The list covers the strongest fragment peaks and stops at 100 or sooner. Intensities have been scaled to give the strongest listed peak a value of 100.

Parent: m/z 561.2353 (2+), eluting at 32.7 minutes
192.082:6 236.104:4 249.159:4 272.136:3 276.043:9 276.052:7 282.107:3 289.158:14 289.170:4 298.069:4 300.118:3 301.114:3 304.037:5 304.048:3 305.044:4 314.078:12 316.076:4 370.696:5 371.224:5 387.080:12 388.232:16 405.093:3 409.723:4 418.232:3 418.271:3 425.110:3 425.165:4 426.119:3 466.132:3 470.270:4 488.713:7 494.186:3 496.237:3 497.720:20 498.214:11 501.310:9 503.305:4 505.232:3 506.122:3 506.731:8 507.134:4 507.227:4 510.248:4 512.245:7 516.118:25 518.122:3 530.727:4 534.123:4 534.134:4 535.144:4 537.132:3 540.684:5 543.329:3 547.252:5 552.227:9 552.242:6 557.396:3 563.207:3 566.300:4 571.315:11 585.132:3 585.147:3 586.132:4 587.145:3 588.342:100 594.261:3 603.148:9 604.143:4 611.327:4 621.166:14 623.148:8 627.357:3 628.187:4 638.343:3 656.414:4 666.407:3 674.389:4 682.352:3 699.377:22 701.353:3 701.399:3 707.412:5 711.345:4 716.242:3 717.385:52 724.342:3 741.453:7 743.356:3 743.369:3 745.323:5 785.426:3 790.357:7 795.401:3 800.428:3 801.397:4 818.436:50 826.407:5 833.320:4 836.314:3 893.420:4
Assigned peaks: 588.342: y(5)+, 516.118: b(4)-H2O+, 388.232: y(3)+, 621.166: b(5)+, 571.315: y(5)-NH3+, 501.310: y(4)+, 603.148: b(5)-H2O+, 512.245: precursor-H3PO4++, 552.242: precursor-H2O++, 534.134: b(4)+, 604.143: b(5)-NH3+, 716.242: b(6)-H2O+
Peptide call: AKS[+79.9663]S[+79.9663]SLNVR
Posterior probability: 55%
Close rivals: AKS[+79.9663]S[+79.9663]SLVNR [5%]
These differ by one swap of neighbours.
Precursor neutral mass: 1120.456 Da

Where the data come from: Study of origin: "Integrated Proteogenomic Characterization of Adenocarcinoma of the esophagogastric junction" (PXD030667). Taxon: Homo sapiens. The protease here was trypsin. The mass spectrometer was autoflex.